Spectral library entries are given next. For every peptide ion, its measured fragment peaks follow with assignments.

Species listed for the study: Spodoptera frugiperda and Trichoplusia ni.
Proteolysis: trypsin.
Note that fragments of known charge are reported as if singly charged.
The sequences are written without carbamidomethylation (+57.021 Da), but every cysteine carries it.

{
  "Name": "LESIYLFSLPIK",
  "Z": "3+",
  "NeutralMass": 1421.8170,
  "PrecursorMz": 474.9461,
  "productMz": [120.081, 129.102, 130.065, 130.086, 136.065, 136.076, 147.113, 159.092, 162.416, 170.562, 173.128, 178.236, 183.149, 199.072, 201.123, 211.143, 215.141, 227.105, 243.133, 249.160, 277.155, 286.138, 294.145, 298.177, 312.156, 317.225, 330.169, 346.177, 357.251, 368.229, 385.259, 470.335, 498.347, 555.314, 557.365, 606.318, 704.438, 818.538],
  "intensity": [42, 4, 3, 4, 4, 100, 14, 3, 3, 3, 14, 7, 7, 6, 4, 8, 5, 4, 6, 72, 18, 5, 5, 4, 48, 5, 12, 5, 57, 4, 13, 8, 4, 4, 29, 7, 43, 5],
  "annotation": ["F immonium", "y1-18", "", "y1-17", "", "Y immonium", "y1", "", "", "", "int. SI-28", "", "int. LP-28", "", "int. SI", "int. LP", "a2", "", "b2", "int. IY-28", "int. IY", "", "", "int. SLP", "b3-18", "", "b3", "", "y3", "", "", "y4", "", "", "y5", "b5", "y6", ""]
}
P(correct): 0.99

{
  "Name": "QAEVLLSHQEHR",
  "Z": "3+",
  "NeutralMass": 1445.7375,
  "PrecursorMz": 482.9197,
  "productMz": [129.102, 136.075, 154.097, 155.082, 169.097, 172.108, 175.119, 182.092, 183.076, 183.113, 187.108, 199.181, 200.104, 201.123, 215.103, 229.119, 249.160, 288.204, 311.136, 312.116, 312.178, 314.172, 365.183, 382.200, 383.193, 397.246, 410.204, 411.193, 433.723, 434.218, 441.221, 471.578, 474.264, 494.241, 517.765, 523.287, 552.262, 568.306, 569.280, 624.327, 624.839, 636.365, 659.855, 677.328, 689.360, 690.349, 705.378, 706.338, 723.404, 776.349, 790.422, 793.371, 852.419, 865.419, 866.427, 906.457, 965.517, 1019.541, 1019.550, 1060.454, 1118.602, 1229.644, 1410.732, 1428.731],
  "intensity": [3, 6, 3, 17, 2, 6, 19, 8, 11, 6, 3, 6, 2, 8, 8, 6, 6, 7, 3, 11, 17, 5, 2, 2, 6, 2, 10, 7, 3, 3, 12, 6, 2, 2, 3, 17, 3, 3, 40, 9, 3, 3, 3, 3, 12, 2, 2, 67, 3, 3, 2, 100, 3, 2, 5, 59, 68, 58, 3, 5, 23, 18, 8, 91],
  "annotation": ["", "", "", "", "", "a2", "y1", "b2-18", "b2-17", "int. LS-18", "", "", "b2", "int. LS", "", "int. EV", "", "", "b3-18", "b3-17", "y2", "", "", "", "", "", "b4-18", "b4-17", "", "", "y3", "", "", "", "", "b5-18", "", "", "y4", "y10^2", "", "", "", "", "", "", "", "y5", "b7-18", "y6-17", "", "y6", "", "", "", "y7", "", "y8", "", "", "y9", "y10-18", "", ""]
}
P(correct): 0.99